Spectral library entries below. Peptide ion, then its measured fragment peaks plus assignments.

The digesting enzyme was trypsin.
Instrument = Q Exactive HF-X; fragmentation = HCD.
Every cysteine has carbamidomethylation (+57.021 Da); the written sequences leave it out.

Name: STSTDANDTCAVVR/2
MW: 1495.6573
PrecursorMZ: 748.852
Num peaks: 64
116.073 8
129.104 6
136.078 9
143.084 11
161.095 19 a2
169.100 6
171.078 17 b2-H2O
175.122 25 y1
189.090 23 b2
197.094 6
214.121 33
217.086 6
217.963 6
218.080 8
223.111 16
240.101 6
244.096 16
251.107 7
258.112 17 b3-H2O
274.192 18 y2
286.108 8 int. STD-H2O
292.134 7
298.144 6
300.941 10
304.119 9 int. STD
318.153 8
319.155 16
320.151 30
322.150 6
348.076 10
359.163 8 b4-H2O
373.260 7 y3
377.185 6
390.216 10
444.298 8 y4
455.229 6
474.191 8 b5-H2O
492.203 5 b5
514.271 6
519.260 19
561.790 10
585.308 6
604.331 14 y5
618.328 30
653.322 28
684.383 13
691.344 5
705.382 25 y6
717.862 6
730.383 47
731.370 28
739.845 7 parent-H2O^2+
746.393 19
775.368 16
776.385 6
820.408 25 y7
909.454 31
934.454 41 y8
956.481 5
1005.490 33 y9
1120.519 31 y10
1122.570 100
1221.572 14 y11
1308.601 10 y12
Estimated probability: 0.90

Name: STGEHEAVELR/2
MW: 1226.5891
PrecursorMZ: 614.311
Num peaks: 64
102.056 6 imm. E
110.073 36 imm. H
116.072 11
120.082 8
129.104 29
130.088 8
136.064 6
136.077 15
143.083 11
147.114 15
157.135 8
161.094 18 a2
171.078 7 b2-H2O
175.121 38 y1
187.073 9 int. GE
189.090 20 b2
228.101 19 b3-H2O
229.097 7
235.112 7
246.111 10 b3
249.100 9 int. EH-H2O
267.113 15 int. EH
283.147 13
288.207 100 y2
300.925 19
324.134 6 int. GEH
339.167 6
347.160 6 a4
375.153 7 b4
417.253 18 y3
419.140 7
427.236 90 y7^2+
454.748 9
467.208 6
482.747 8 y8-H2O^2+
484.221 19 a5
491.749 10
494.204 10 b5-H2O
502.751 10
512.216 29 b5
516.322 18 y4
520.270 67 y9^2+
561.783 8 y10-H2O^2+
570.794 35 y10^2+
575.318 7
586.278 11
587.360 63 y5
587.791 6
596.300 30
597.311 20
604.827 54
605.311 64 parent-H2O^2+
641.258 30 b6
712.298 13 b7
716.404 77 y6
790.378 7
811.367 13 b8
853.468 53 y7
901.410 7
918.448 6
940.413 30 b9
941.404 9
982.513 6 y8
1039.529 26 y9
Estimated probability: 0.99